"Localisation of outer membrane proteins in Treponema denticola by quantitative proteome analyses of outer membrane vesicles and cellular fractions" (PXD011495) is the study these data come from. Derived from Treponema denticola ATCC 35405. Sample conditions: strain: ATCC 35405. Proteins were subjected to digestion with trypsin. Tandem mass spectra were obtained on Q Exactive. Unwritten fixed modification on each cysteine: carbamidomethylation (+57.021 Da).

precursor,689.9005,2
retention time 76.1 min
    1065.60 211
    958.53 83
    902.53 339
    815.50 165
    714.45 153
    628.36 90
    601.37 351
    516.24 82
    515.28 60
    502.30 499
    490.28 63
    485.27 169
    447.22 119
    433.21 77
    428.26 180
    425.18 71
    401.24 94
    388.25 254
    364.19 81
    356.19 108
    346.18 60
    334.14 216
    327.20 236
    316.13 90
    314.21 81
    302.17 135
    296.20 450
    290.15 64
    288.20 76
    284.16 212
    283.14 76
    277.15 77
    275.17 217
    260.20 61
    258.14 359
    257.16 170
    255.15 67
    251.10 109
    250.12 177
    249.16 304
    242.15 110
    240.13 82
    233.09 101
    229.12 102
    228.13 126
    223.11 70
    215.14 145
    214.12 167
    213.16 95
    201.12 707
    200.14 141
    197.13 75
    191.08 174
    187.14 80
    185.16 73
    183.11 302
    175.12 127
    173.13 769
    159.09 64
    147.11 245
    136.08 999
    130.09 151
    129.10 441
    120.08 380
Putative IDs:
1. ISIYSTLVNLQK, high
Mass error: -0.2 ppm
Intensity explained: 79%
Bond coverage: 10 of 11
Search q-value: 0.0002
Protein: Elongation factor G (TDE_0947, Q73P52)
Fragment annotation:
129.10: y1-H2O
130.09: y1-NH3
136.08: immonium Y
147.11: y1
173.13: a2
183.11: b2-H2O
185.16: internal-LV-CO
187.14: internal-TL-CO
197.13: internal-TL-H2O
200.14: internal-NL-CO
201.12: b2
213.16: internal-LV
214.12: internal-VN
215.14: internal-TL
223.11: internal-YS-CO
228.13: internal-NL
233.09: internal-YS-H2O
242.15: internal-LQ
249.16: internal-IY-CO
251.10: internal-YS
257.16: y2-H2O
258.14: y2-NH3
275.17: y2
277.15: internal-IY
284.16: internal-STL-H2O
296.20: b3-H2O
302.17: internal-STL
314.21: b3
327.20: internal-LVN
346.18: internal-SIY-H2O
356.19: internal-NLQ
364.19: internal-SIY
388.25: y3
401.24: internal-STLV
485.27: y4-NH3
502.30: y4
601.37: y5
714.45: y6
815.50: y7
902.53: y8
1065.60: y9